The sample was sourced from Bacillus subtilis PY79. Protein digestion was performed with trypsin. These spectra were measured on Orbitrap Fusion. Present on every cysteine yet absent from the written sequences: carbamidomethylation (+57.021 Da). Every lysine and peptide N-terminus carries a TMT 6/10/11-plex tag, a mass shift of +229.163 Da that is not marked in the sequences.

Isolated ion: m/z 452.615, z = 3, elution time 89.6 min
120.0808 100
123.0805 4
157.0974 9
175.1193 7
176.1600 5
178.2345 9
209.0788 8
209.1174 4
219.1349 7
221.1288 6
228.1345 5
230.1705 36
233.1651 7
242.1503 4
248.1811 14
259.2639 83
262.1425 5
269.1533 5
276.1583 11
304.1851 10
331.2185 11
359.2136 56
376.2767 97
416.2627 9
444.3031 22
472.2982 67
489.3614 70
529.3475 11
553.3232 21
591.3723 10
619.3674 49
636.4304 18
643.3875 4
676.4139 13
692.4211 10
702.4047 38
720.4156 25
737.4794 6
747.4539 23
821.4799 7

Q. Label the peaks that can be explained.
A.
120.0808,imm. F
230.1705,intact tag
331.2185,a(1)
359.2136,b(1)
376.2767,y(1)
444.3031,a(2)
472.2982,b(2)
489.3614,y(2)
591.3723,a(3)
619.3674,b(3)
636.4304,y(3)
692.4211,a(4)
702.4047,b(4)-H2O
720.4156,b(4)
737.4794,y(4)

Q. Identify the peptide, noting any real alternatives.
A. EIFTFLK (0.99)

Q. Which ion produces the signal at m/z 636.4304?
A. The peak at m/z 636.4304 is the ion y(3), which here means the last 3 residues (FLK), charge 1+.